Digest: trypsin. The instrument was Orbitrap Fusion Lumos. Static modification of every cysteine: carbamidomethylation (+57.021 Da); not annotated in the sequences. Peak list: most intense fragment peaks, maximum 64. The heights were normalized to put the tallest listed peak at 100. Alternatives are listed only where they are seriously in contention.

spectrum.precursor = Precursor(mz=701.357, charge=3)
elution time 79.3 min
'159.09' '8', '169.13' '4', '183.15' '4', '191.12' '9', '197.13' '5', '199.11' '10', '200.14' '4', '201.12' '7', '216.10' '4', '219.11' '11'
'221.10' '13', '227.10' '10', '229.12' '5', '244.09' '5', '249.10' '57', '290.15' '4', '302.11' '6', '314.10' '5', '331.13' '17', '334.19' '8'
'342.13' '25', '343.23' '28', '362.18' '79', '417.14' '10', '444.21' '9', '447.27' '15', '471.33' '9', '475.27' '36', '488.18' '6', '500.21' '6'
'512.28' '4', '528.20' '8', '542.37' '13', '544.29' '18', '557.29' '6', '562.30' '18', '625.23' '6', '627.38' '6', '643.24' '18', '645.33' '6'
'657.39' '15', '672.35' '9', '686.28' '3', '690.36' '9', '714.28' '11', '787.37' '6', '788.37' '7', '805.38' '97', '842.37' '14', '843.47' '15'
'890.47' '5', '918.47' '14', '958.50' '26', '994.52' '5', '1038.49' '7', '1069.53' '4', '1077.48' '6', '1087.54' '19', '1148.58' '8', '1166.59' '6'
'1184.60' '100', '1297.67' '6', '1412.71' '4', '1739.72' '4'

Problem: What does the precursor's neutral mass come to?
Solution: The calculation (m/z − 1.00728) × 3 returns 2101.049 Da.

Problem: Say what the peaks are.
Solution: 343.23 (y3), 471.33 (y4), 542.37 (y5), 657.39 (y6), 843.47 (y7), 958.50 (y8), 1087.54 (y9), 1184.60 (y10), 1297.67 (y11), 1412.71 (y12), 249.10 (b2), 362.18 (b3), 475.27 (b4), 562.30 (b5), 690.36 (b6), 805.38 (b7), 918.47 (b8), 1069.53 (y9-H2O), 1166.59 (y10-H2O), 544.29 (b5-H2O), 672.35 (b6-H2O), 787.37 (b7-H2O), 221.10 (a2), 334.19 (a3), 447.27 (a4), 169.13 (internal PV-CO), 197.13 (internal PV), 199.11 (internal PE-CO), 200.14 (internal AK), 201.12 (internal LS), 216.10 (internal SQ), 227.10 (internal PE), 229.12 (internal DL), 244.09 (internal QD), 302.11 (internal DW), 331.13 (internal SQD), 342.13 (internal PED), 417.14 (internal DWD), 444.21 (internal LSQD), 488.18 (internal DWDA), 643.24 (internal PEDWD), 714.28 (internal PEDWDA), 159.09 (imm W)

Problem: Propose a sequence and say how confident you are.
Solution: [Gln->pyro-Glu]-QHLLSQDLPEDWDAKPVK (confidence 99%)

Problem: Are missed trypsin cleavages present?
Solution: None present.

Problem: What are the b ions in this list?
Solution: b2, b3, b4, b5, b6, b7 and b8.